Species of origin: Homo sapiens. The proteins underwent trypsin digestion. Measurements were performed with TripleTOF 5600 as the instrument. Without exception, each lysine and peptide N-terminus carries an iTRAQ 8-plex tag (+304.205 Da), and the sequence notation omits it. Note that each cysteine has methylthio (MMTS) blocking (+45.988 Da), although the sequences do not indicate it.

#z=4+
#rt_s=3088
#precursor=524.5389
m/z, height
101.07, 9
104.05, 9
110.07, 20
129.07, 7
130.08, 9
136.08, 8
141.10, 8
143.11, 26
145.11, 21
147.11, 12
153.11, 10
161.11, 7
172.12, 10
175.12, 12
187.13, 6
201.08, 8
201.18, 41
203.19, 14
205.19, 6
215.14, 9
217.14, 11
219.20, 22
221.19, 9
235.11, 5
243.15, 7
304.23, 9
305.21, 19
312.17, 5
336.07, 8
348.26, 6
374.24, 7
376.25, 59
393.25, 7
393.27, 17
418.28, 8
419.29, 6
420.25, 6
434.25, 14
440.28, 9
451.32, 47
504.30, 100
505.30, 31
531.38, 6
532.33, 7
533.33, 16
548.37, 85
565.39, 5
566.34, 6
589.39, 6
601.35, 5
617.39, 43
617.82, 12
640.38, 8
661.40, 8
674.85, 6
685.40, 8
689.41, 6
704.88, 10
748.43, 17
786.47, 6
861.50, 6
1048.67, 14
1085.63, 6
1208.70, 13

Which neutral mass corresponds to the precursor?
Multiplying (m/z − 1.00728) by 4 gives a neutral mass of 2094.126 Da.

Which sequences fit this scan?
AQIMLCGEITHPK, 99%

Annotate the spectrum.
451.32 y1 | 548.37 y2 | 786.47 y4 | 1085.63 y7 | 617.82 y8++ | 376.25 b1 | 504.30 b2 | 617.39 b3 | 748.43 b4 | 861.50 b5 | 348.26 a1 | 589.39 a3 | 336.07 int. CGE | 104.05 immonium M | 110.07 immonium H | 305.21 intact tag

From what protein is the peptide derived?
SPATS2-like protein (SPATS2L, Q9NUQ6), residues 346 to 358.

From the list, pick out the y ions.
y1, y2, y4, y7 and y8.

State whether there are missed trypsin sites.
Count: 0.

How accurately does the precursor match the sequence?
The mass error is +0.7 ppm, as the calculated m/z is 524.5385.